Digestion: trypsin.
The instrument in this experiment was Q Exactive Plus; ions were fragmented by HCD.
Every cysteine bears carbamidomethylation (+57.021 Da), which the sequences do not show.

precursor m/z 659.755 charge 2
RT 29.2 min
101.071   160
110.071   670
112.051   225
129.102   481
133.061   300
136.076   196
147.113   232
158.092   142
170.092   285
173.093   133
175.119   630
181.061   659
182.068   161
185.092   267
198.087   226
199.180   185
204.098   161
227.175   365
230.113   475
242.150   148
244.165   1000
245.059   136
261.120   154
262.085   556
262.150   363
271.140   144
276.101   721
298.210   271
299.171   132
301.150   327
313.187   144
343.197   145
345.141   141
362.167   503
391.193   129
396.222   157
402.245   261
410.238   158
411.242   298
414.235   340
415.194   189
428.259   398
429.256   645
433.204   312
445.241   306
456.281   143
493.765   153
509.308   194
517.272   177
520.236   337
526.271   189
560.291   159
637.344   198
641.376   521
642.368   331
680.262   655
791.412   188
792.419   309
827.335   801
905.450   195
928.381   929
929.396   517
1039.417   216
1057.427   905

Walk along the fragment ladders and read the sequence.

Precursor (2+) at m/z 659.755: neutral mass 1317.495 Da.

y series, C-terminal residue first, counted from water plus a proton (19.018):
y1 175.119: +156.101 = R
y2 262.150: +87.031 = S
y3 391.193: +129.043 = E
y4 520.236: +129.043 = E
y5 680.262: +160.026 = C(+57.02)
y6 827.335: +147.073 = F
y7 928.381: +101.046 = T
y8 1057.427: +129.046 = E
From the last y ion up to MH+: 261.08 = a mass that would fit C(+57.02) + T, or M(+15.99) + N

From these steps alone: [gap 261.08]ETFCEESR.

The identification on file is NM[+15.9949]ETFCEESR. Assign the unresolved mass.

261.08 Da is NM[+15.9949], whose residues add up to 261.078.
Its calculated mass is 1317.497 Da, and the precursor gives 1317.495.

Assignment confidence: very strong, 99%
Annotation: 175.119: y1, 262.150: y2, 391.193: y3, 520.236: y4, 680.262: y5, 827.335: y6, 928.381: y7, 1057.427: y8, 262.085: b2, 158.092: y1-NH3, 1039.417: y8-H2O, 198.087: b2-CH4SO, 245.059: b2-NH3